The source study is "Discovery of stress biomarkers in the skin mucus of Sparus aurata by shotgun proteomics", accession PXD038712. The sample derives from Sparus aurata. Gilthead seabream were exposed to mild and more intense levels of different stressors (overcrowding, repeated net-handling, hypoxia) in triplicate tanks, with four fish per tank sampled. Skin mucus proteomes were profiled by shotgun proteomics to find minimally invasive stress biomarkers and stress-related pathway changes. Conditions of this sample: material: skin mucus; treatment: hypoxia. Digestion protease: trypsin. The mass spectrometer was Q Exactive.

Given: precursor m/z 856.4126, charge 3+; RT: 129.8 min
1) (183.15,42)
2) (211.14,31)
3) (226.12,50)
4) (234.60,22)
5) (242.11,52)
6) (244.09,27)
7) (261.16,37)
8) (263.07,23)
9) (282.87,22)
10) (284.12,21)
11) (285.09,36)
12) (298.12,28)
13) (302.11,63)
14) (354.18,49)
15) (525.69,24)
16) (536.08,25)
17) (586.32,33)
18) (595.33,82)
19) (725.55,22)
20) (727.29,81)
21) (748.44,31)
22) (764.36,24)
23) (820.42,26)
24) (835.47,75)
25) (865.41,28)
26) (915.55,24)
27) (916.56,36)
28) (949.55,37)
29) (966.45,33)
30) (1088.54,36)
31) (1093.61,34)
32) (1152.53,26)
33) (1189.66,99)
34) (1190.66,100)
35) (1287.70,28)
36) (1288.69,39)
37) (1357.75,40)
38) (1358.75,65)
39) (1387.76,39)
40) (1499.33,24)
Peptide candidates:
  DAEPQQEEDPAPAPGSLSFALLER	60%
Peak annotations:
- 748.44: y6
- 835.47: y7
- 1189.66: y11
- 595.33: y11++
- 1357.75: y13
- 586.32: y11-H2O++
- 226.12: internal APG
- 242.11: internal PGS
- 284.12: internal DPA
- 354.18: internal PQQ
- 727.29: internal PQQEED
- 1190.66: y11 13C
- 1358.75: y13 13C